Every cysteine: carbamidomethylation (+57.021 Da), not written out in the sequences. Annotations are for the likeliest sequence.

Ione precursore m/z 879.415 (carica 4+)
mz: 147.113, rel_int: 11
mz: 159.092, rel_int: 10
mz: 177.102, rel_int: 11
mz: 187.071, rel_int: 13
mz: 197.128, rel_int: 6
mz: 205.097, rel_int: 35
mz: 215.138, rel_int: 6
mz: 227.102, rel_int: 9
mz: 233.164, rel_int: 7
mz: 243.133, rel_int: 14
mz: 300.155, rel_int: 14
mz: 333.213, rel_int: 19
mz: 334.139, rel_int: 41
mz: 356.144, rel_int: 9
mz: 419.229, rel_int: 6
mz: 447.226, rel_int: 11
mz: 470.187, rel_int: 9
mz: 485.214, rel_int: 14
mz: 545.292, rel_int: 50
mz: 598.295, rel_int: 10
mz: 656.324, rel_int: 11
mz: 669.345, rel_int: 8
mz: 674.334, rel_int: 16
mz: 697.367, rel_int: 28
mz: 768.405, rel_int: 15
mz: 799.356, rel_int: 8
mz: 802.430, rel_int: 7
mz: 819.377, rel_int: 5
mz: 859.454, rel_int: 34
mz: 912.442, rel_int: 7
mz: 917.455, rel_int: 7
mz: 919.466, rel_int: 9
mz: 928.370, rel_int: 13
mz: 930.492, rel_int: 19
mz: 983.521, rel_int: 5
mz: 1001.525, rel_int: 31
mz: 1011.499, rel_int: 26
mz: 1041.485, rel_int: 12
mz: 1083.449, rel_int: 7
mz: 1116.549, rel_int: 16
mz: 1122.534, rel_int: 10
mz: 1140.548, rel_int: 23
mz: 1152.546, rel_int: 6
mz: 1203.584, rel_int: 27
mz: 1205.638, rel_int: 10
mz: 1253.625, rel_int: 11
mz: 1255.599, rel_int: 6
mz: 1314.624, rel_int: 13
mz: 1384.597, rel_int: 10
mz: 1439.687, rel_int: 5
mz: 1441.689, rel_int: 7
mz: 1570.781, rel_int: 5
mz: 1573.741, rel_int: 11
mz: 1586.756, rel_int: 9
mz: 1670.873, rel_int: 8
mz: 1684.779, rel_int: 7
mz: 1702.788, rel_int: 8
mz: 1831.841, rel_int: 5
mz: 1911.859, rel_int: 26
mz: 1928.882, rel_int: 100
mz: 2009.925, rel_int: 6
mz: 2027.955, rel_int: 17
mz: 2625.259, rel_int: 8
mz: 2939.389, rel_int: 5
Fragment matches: 147.113: y_1, 159.092: W immonium, 177.102: a_2, 187.071: internal GE, 197.128: internal VP, 205.097: b_2, 215.138: internal EL-28, 227.102: internal PE, 243.133: internal EL, 300.155: internal GEL, 333.213: y_3, 334.139: b_3, 356.144: internal PEE, 419.229: a_4, 447.226: b_4, 470.187: internal PEEN, 485.214: internal PSHY, 545.292: y_5, 598.295: internal PSHYL, 656.324: y_6-18, 674.334: y_6, 697.367: internal PSHYLV, 802.430: y_7, 819.377: b_7, 859.454: y_8, 930.492: y_9, 983.521: y_10-18, 1001.525: y_10, 1116.549: y_11, 1152.546: y_21^2, 1203.584: y_12, 1255.599: y_23-18^2, 1314.624: y_13-17, 1441.689: y_26^2, 1573.741: y_15, 1586.756: b_14, 1684.779: b_31^2, 1702.788: y_16, 1831.841: y_17, 1911.859: y_18-17, 1928.882: y_18, 2009.925: y_19-18, 2027.955: y_19, 2625.259: y_24, 2939.389: y_27
Call: FGELEGWAPSHYLVPEENQQSDAAGKEPDSVK (near certain)
Formula: C155H228N40O54 | Calculated monoisotopic mass: 3513.6325 Da | Cleavages seen: 23 of 31 | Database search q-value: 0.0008 | Measured neutral mass: 3513.631 Da | Residues whose order the peaks leave open: F1-G2, P9-H11, Y12-L13, N18-Q20, P28-D29, S30-V31

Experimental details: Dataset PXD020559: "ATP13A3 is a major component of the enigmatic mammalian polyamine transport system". Sample source (organism): Cricetulus griseus. Sample conditions: strain: CHO cells; material: cells; extract: membrane fraction. The digest was prepared with trypsin. Spectra were acquired on Q Exactive HF. Fragment m/z values are singly charged equivalents where a charge could be assigned, and as recorded otherwise.